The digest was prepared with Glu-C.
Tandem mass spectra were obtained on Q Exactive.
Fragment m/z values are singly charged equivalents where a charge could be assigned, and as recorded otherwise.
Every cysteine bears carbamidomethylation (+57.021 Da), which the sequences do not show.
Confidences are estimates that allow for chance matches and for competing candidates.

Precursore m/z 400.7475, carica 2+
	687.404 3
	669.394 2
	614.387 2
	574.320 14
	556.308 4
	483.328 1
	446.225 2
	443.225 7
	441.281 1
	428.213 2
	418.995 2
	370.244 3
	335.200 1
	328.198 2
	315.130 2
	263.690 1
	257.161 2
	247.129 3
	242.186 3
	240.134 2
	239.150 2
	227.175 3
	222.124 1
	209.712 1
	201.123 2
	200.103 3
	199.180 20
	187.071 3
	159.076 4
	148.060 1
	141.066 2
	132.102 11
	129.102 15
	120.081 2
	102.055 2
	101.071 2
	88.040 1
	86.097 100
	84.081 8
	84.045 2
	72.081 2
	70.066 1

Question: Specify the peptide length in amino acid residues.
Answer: 7 residues in total.

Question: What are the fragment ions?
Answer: 132.102 = y(1) +L; 247.129 = y(2) +D; 446.225 = y(4) +QA; 574.320 = y(5) +K; 687.404 = y(6) +L; 227.175 = b(2) +LL; 483.328 = b(4) +KQ; 669.394 = b(6) +AD; 335.200 = b(6)++; 428.213 = y(4)-H2O; 556.308 = y(5)-H2O; 199.180 = a(2); 159.076 = internal AD-CO; 187.071 = internal AD; 200.103 = internal QA; 242.186 = internal LK; 257.161 = internal KQ; 315.130 = internal QAD; 328.198 = internal KQA; 370.244 = internal LKQ; 441.281 = internal LKQA; 443.225 = internal KQAD; 84.045 = immonium Q-NH3; 84.081 = immonium K-NH3; 86.097 = immonium L/I; 88.040 = immonium D; 101.071 = immonium Q

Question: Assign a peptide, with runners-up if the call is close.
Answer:
1. LLKQADL	0.95
2. LLKAGADI	0.05
More than one peptide fits the precursor and some of the fragments.